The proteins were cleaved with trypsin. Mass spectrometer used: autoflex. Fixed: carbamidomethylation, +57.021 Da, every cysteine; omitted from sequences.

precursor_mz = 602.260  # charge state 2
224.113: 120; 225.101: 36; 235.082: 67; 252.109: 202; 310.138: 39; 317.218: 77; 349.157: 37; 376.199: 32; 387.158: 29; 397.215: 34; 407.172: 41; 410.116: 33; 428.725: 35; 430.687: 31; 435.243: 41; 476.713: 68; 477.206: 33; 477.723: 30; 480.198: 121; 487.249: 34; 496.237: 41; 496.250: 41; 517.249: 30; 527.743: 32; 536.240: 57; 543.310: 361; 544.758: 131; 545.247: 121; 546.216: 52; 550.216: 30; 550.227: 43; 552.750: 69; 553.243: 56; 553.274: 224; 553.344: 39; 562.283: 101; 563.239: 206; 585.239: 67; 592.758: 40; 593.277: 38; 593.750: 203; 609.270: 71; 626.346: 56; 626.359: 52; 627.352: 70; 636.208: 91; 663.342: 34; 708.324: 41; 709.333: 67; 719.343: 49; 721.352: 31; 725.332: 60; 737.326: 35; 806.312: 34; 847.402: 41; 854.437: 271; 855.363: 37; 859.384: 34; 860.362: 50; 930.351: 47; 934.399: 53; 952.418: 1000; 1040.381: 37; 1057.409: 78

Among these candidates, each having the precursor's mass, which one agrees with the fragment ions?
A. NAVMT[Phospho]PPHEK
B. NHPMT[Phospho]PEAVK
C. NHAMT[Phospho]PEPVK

NHPMT[Phospho]PEAVK, labeled B.

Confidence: very high, 99%
Marked peaks:
- y8, 952.418
- y5, 543.310
- y8-H3PO4, 854.437
- precursor-H3PO4++, 553.274
- b5-H3PO4, 563.239
- precursor-NH3++, 593.750
- b2, 252.109
- b4, 480.198
- y9++, 545.247
- a2, 224.113
- internal PMT[Phospho]PE, 636.208
- b9, 1057.409
- y3, 317.218
- y8++, 476.713
- b2-NH3, 235.082
- y9-H2O++, 536.240
- y6-H3PO4, 626.346
- y8-H2O, 934.399
- b8-H3PO4, 860.362
- y9-H3PO4++, 496.250
- b3, 349.157
- b9-NH3, 1040.381
- y7, 855.363
- internal PMT[Phospho], 410.116
- b8-H3PO4++, 430.687